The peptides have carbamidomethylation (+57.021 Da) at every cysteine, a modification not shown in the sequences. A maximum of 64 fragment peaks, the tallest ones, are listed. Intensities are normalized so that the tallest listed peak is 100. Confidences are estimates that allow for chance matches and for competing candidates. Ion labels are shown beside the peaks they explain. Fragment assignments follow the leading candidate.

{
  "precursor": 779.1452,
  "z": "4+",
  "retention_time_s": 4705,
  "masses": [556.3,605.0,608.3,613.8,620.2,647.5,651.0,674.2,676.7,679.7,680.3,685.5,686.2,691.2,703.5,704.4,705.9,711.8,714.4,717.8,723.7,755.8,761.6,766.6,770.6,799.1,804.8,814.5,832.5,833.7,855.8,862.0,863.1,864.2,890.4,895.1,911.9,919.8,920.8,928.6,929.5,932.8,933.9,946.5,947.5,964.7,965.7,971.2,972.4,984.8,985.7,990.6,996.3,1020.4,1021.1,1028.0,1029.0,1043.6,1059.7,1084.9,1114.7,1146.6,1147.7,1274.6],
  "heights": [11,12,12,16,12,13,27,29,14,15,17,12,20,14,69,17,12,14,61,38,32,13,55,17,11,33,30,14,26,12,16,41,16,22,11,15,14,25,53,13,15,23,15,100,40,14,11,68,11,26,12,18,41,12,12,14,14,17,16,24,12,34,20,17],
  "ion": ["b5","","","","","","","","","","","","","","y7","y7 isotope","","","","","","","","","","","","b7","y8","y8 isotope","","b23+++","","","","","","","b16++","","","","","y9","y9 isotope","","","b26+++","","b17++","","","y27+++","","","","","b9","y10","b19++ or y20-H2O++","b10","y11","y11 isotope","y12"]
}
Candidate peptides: {"KAVEQEENDAKKDQLLQSLNEGDVIDGK": "confident"}
Error: -0.2 ppm; Bond coverage: 13 of 27; Protein match: Small ribosomal subunit protein bS1 (rpsA, A0A0H3K8N9); Organism: Staphylococcus aureus; Neutral mass: 3112.552 Da

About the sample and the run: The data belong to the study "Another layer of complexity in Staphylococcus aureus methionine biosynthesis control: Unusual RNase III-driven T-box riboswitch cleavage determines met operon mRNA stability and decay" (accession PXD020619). Origin (species): Staphylococcus aureus subsp. aureus str. Newman. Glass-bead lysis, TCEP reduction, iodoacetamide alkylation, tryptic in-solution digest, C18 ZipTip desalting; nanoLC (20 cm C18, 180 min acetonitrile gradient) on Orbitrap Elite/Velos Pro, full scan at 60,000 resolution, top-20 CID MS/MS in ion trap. Digestion enzyme: trypsin. Fragmentation type: CID. Low-resolution MS/MS; allow 0.5 m/z on fragment masses.